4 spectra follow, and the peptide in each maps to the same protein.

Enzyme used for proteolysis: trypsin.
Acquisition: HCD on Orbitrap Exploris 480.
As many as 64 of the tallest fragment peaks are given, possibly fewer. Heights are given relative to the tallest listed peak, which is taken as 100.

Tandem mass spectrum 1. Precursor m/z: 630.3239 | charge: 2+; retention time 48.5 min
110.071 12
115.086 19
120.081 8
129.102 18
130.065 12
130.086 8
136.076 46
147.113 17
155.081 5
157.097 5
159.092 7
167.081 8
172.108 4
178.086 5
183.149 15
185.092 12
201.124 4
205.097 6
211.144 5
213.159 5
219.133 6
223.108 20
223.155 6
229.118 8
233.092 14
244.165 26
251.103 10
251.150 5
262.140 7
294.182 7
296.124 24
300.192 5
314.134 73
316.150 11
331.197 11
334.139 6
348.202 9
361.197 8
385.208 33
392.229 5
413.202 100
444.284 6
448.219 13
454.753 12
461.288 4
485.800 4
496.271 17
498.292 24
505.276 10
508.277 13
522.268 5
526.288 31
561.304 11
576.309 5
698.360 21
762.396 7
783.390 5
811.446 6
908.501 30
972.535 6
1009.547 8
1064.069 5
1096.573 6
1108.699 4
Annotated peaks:
| m/z | ion |
|---|---|
| 147.113 | y1+ |
| 262.140 | y2+ |
| 448.219 | y3+ |
| 561.304 | y4+ |
| 698.360 | y5+ |
| 811.446 | y6+ |
| 908.501 | y7+ |
| 454.753 | y7++ |
| 1009.547 | y8+ |
| 505.276 | y8++ |
| 1096.573 | y9+ |
| 251.103 | b2+ |
| 129.102 | y1-H2O+ |
| 130.086 | y1-NH3+ |
| 496.271 | y8-H2O++ |
| 233.092 | b2-H2O+ |
| 334.139 | b3-H2O+ |
| 223.108 | a2+ |
| 348.202 | int PIH |
| 461.288 | int PIHI |
| 762.396 | int PIHIWD |
| 110.071 | imm. H |
| 136.076 | imm. Y |
| 159.092 | imm. W |
Candidates:
  YSTPIHIWDK [secure, 99%]

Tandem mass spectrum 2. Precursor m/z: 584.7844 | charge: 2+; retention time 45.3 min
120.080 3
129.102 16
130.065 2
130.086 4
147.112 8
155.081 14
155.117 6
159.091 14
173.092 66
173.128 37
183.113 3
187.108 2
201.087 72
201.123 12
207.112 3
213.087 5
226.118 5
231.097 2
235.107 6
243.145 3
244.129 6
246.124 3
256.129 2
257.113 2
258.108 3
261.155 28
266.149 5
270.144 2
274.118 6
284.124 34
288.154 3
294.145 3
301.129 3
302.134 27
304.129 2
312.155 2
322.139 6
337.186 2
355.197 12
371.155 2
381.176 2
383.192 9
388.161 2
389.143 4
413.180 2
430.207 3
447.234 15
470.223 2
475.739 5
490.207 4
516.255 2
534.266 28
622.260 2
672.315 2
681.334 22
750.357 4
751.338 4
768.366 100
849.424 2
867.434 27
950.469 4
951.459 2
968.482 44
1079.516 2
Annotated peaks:
| m/z | ion |
|---|---|
| 147.112 | y1+ |
| 261.155 | y2+ |
| 447.234 | y3+ |
| 534.266 | y4+ |
| 681.334 | y5+ |
| 768.366 | y6+ |
| 867.434 | y7+ |
| 968.482 | y8+ |
| 201.087 | b2+ |
| 302.134 | b3+ |
| 129.102 | y1-H2O+ |
| 130.086 | y1-NH3+ |
| 243.145 | y2-H2O+ |
| 244.129 | y2-NH3+ |
| 430.207 | y3-NH3+ |
| 516.255 | y4-H2O+ |
| 750.357 | y6-H2O+ |
| 751.338 | y6-NH3+ |
| 849.424 | y7-H2O+ |
| 950.469 | y8-H2O+ |
| 951.459 | y8-NH3+ |
| 475.739 | y8-H2O++ |
| 1079.516 | y9-H2O+ |
| 284.124 | b3-H2O+ |
| 383.192 | b4-H2O+ |
| 470.223 | b5-H2O+ |
| 173.092 | a2+ |
| 173.128 | int TV-CO |
| 183.113 | int TV-H2O |
| 187.108 | int VS |
| 201.123 | int TV |
| 207.112 | int SF-CO |
| 213.087 | int ET-H2O |
| 231.097 | int ET |
| 235.107 | int SF |
| 246.124 | int SW-CO |
| 270.144 | int TVS-H2O |
| 274.118 | int SW |
| 288.154 | int TVS |
| 301.129 | int WN |
| 304.129 | int SFS-H2O |
| 322.139 | int SFS |
| 388.161 | int SWN |
| 120.080 | imm. F |
| 159.091 | imm. W |
Candidates:
  AETVSFSWNK [secure, 99%]

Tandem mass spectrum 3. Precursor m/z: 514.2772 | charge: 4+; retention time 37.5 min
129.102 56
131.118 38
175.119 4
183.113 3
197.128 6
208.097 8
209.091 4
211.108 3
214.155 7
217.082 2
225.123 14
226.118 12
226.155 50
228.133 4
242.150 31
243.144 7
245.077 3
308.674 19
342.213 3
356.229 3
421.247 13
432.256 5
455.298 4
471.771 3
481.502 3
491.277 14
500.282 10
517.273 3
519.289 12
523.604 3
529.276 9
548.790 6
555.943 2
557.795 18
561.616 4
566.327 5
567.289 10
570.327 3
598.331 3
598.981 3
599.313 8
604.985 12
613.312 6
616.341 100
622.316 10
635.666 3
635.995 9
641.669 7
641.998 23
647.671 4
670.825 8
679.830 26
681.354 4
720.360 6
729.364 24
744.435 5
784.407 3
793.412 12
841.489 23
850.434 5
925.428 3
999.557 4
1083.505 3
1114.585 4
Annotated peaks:
| m/z | ion |
|---|---|
| 175.119 | y1+ |
| 432.256 | y4+ |
| 519.289 | y5+ |
| 616.341 | y6+ |
| 308.674 | y6++ |
| 744.435 | y7+ |
| 841.489 | y8+ |
| 421.247 | y8++ |
| 471.771 | y9++ |
| 999.557 | y10+ |
| 500.282 | y10++ |
| 1114.585 | y11+ |
| 557.795 | y11++ |
| 622.316 | y12++ |
| 679.830 | y13++ |
| 729.364 | y14++ |
| 793.412 | y15++ |
| 529.276 | y15+++ |
| 850.434 | y16++ |
| 567.289 | y16+++ |
| 604.985 | y17+++ |
| 647.671 | y18+++ |
| 242.150 | b2+ |
| 598.331 | y6-H2O+ |
| 599.313 | y6-NH3+ |
| 491.277 | y10-H2O++ |
| 548.790 | y11-H2O++ |
| 613.312 | y12-H2O++ |
| 670.825 | y13-H2O++ |
| 720.360 | y14-H2O++ |
| 784.407 | y15-H2O++ |
| 225.123 | b2-NH3+ |
| 214.155 | a2+ |
| 217.082 | int DE-CO |
| 226.155 | int PK |
| 228.133 | int LN |
| 243.144 | int NK |
| 245.077 | int DE |
| 342.213 | int NKV |
| 356.229 | int LNK |
| 455.298 | int LNKV |
Candidates:
  LQLNKVDEN[Deamidated]GTPKPSSLGR [secure, 99%]

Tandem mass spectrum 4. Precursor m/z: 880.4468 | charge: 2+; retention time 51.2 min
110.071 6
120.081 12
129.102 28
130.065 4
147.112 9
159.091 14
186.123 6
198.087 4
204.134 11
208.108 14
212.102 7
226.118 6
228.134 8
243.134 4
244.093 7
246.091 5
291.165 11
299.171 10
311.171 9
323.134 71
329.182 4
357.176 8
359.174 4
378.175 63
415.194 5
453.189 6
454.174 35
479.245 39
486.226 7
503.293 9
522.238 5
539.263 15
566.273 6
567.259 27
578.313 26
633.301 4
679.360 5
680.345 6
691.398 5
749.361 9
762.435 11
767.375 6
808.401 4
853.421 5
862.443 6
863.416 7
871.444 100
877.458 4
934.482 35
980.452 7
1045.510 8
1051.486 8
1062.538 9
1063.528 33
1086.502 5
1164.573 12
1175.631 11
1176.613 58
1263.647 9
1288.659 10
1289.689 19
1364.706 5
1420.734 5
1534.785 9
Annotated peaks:
| m/z | ion |
|---|---|
| 147.112 | y1+ |
| 204.134 | y2+ |
| 291.165 | y3+ |
| 479.245 | y5+ |
| 578.313 | y6+ |
| 691.398 | y7+ |
| 762.435 | y8+ |
| 877.458 | y9+ |
| 934.482 | y10+ |
| 1063.528 | y11+ |
| 1176.613 | y12+ |
| 1289.689 | y13+ |
| 1420.734 | y14+ |
| 1534.785 | y15+ |
| 226.118 | b2+ |
| 129.102 | y1-H2O+ |
| 186.123 | y2-H2O+ |
| 1045.510 | y11-H2O+ |
| 208.108 | b2-H2O+ |
| 323.134 | b3-NH3+ |
| 453.189 | b4-H2O+ |
| 454.174 | b4-NH3+ |
| 566.273 | b5-H2O+ |
| 567.259 | b5-NH3+ |
| 679.360 | b6-H2O+ |
| 680.345 | b6-NH3+ |
| 808.401 | b7-H2O+ |
| 980.452 | b9-H2O+ |
| 1051.486 | b10-H2O+ |
| 1164.573 | b11-H2O+ |
| 1263.647 | b12-H2O+ |
| 871.444 | prec-H2O++ |
| 212.102 | int PN |
| 243.134 | int LQ[Deamidated] |
| 244.093 | int GDA |
| 246.091 | int NM |
| 357.176 | int GDAI |
| 359.174 | int NMI |
Candidates:
  QPNMILQ[Deamidated]GDAIVTSSGK [secure, 99%]

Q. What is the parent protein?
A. Lectin (LE1, P05046, Glycine max).

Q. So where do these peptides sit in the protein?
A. AETVSFSWNK (33-42), QPNMILQGDAIVTSSGK (47-63), LQLNKVDENGTPKPSSLGR (64-82), YSTPIHIWDK (85-94).

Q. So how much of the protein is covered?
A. They account for 56 of the protein's 285 residues (20%).